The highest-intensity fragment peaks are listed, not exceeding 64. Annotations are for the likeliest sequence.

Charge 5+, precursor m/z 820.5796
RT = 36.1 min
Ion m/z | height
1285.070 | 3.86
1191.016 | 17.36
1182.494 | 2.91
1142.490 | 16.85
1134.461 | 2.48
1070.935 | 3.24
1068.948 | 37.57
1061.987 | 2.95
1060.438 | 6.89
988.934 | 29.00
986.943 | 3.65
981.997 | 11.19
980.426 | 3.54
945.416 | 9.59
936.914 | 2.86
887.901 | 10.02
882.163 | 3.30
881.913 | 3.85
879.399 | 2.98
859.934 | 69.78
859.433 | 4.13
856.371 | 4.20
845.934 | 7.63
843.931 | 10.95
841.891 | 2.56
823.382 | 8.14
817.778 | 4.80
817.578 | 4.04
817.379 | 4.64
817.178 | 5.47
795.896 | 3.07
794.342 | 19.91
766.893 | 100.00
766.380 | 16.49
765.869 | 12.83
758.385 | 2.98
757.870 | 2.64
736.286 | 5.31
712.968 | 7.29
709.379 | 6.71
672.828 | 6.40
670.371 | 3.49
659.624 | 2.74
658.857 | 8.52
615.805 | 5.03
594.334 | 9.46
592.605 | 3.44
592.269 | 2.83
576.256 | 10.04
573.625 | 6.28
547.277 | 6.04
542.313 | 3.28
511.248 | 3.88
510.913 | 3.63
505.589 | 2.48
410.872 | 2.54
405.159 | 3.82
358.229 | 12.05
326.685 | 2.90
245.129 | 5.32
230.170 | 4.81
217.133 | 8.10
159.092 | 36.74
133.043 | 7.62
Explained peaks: 133.043 = imm C(cam), 159.092 = imm W, 217.133 = PF-CO internal, 230.170 = tag ion, 245.129 = PF internal, 358.229 = b1, 405.159 = PFC(cam) internal, 410.872 = y8³⁺, 510.913 = y10³⁺, 511.248 = y10³⁺ iso1, 542.313 = b3, 547.277 = y7²⁺, 576.256 = y5, 592.269 = y12³⁺, 592.605 = y12³⁺ iso1, 594.334 = b6²⁺, 615.805 = y8²⁺, 658.857 = b7²⁺, 659.624 = y14³⁺, 670.371 = b4, 672.828 = y9²⁺, 709.379 = b8²⁺, 712.968 = y15³⁺, 736.286 = y6, 758.385 = b9-NH3²⁺, 765.869 = y10²⁺, 766.893 = b9²⁺, 794.342 = y17³⁺, 817.178 = precursor-NH3⁵⁺, 817.379 = precursor-NH3⁵⁺ iso1, 817.578 = precursor-NH3⁵⁺ iso2, 817.778 = precursor-NH3⁵⁺ iso3, 823.382 = y11²⁺, 856.371 = y18³⁺, 859.934 = b10²⁺, 879.399 = y12-NH3²⁺, 887.901 = y12²⁺, 945.416 = y13²⁺, 980.426 = y14-NH3²⁺, 981.997 = b12²⁺, 988.934 = y14²⁺, 1060.438 = y15-NH3²⁺, 1068.948 = y15²⁺, 1142.490 = y16²⁺, 1182.494 = y17-NH3²⁺, 1191.016 = y17²⁺, 1285.070 = b17²⁺
Peptide call: (tmt)-QPSQC(cam)K(tmt)ETDWPFC(cam)SDEDWNHK(tmt)C(cam)PSGC(cam)R
How sure: 0.99
Cleavages seen: 20 of 26
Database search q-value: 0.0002
Source protein: Fibrinogen alpha chain (Fga, P06399)
Position in protein: 44-70
Species: Rattus norvegicus
Measured neutral mass: 4097.862 Da
Residues whose order the peaks leave open: P2-S3, C5-K6, P23-R27

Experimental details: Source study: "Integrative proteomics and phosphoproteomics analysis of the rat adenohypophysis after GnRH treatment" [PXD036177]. Species sampled: Rattus norvegicus. The digest was prepared with trypsin. Fragmentation: HCD; instrument: Q Exactive HF.